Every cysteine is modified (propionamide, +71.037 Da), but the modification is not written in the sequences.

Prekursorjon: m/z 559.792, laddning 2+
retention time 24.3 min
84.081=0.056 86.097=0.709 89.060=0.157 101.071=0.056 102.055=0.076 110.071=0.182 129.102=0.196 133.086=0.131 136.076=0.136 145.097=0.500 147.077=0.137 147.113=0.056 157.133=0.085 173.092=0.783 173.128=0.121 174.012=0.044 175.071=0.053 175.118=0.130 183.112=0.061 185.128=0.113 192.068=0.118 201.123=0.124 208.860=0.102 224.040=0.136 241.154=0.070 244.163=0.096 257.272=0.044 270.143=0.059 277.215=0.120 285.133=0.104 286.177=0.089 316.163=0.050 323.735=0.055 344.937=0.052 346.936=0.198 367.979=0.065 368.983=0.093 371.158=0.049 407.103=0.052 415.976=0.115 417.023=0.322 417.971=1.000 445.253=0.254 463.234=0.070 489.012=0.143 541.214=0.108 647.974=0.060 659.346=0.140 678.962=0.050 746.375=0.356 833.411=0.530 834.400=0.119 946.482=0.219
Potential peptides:
#1 TALSSVDAAQR | very strong
PTMs: none
Elemental formula: C45H79N15O18
Matched intensity: 50%
Backbone bonds with an ion: 6 of 10
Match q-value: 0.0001
From protein: DNA-directed RNA polymerase I subunit RPA1 (Polr1a, O35134)
Species: Mus musculus
Precursor neutral mass: 1117.569 Da
Peak labels:
mz,ion
86.10,Imm-L/I
101.07,Imm-Q
145.10,a2
147.08,int SS-CO
157.13,int AL-CO
173.09,b2
173.13,int LS-CO
175.07,int SS
175.12,y1
183.11,int LS-H2O
185.13,int AL
201.12,int LS
286.18,b3
445.25,y4
659.35,y6
746.38,y7
833.41,y8
946.48,y9

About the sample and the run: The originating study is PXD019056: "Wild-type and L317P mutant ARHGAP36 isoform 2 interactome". Organism: Mus musculus. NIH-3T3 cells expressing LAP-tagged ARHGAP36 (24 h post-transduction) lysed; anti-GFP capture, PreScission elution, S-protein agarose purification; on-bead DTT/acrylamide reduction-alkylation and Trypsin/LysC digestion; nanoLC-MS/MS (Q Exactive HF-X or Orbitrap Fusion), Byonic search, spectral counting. Experimental condition: strain: NIH-3T3; material: fibroblast cells; treatment: retroviral transduction of ARHGAP36-LAP; time: 24 hours after transduction; medium: DMEM with 10% calf serum; extract: LAP tandem affinity purification (anti-GFP and S-protein beads), on-bead digest. enzyme=trypsin.